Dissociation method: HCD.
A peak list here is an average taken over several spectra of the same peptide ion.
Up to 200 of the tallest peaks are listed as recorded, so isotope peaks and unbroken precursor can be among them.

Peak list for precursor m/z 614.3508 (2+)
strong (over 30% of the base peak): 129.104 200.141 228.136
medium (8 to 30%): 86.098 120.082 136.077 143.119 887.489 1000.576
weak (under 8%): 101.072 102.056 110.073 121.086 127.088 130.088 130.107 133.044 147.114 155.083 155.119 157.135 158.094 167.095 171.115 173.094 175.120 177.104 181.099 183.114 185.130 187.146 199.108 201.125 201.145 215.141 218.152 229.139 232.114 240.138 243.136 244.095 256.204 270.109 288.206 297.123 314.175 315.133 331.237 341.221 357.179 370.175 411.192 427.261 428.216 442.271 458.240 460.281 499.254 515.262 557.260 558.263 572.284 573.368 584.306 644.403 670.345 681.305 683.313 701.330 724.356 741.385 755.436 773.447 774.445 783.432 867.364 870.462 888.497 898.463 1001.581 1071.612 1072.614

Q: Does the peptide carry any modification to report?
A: Yes, it bears carbamidomethylation on the N-terminus.

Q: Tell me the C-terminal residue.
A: The residue is lysine (K).

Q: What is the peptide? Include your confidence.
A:
* [Carbamidomethyl]-VAINEAIELAK, probability 0.99

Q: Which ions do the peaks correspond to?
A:
  86.10 imm(L/I)
  102.06 imm(E)
  129.10 a1
  130.09 y1-NH3
  130.11 a1 isotope
  147.11 y1
  157.14 AI-CO internal
  185.13 AI internal
  200.14 a2
  201.13 y2-NH3
  201.15 a2 isotope
  215.14 IE-CO internal
  218.15 y2
  228.14 b2
  229.14 b2 isotope
  243.14 IE internal
  244.10 NE internal
  297.12 NEA-H2O internal
  314.18 EAI internal
  315.13 NEA internal
  331.24 y3
  341.22 b3
  357.18 INE internal
  427.26 AIEL internal
  428.22 AINE internal
  442.27 y4-H2O
  460.28 y4
  573.37 y5
  584.31 b5
  644.40 y6
  755.44 y7-H2O
  773.45 y7
  774.45 y7 isotope
  870.46 y8-NH3
  887.49 y8
  888.50 y8 isotope
  1000.58 y9
  1001.58 y9 isotope
  1071.61 y10
  1072.61 y10 isotope